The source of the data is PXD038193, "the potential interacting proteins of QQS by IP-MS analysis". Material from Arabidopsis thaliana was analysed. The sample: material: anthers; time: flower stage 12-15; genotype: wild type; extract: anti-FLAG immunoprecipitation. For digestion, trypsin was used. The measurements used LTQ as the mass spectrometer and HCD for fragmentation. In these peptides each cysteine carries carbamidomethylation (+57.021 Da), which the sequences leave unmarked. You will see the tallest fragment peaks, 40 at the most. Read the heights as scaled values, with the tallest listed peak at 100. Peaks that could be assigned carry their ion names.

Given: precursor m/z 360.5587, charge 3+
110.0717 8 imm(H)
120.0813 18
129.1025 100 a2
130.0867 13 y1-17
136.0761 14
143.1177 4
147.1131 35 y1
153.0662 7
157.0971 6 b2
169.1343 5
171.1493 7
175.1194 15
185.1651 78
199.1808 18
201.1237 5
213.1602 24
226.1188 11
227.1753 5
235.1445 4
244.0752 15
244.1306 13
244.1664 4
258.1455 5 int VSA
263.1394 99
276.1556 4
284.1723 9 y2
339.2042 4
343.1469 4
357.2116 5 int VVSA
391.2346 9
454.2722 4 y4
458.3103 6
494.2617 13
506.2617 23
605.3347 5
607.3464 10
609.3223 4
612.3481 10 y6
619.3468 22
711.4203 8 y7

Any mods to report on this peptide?
Modifications to report: none.

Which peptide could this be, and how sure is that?
GVLVVSAAVHK
Assignment confidence: secure

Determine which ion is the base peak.
m/z 129.1025: a2, the first 2 residues (GV), charge 1+, minus CO.

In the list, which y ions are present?
y1, y2, y4, y6 and y7.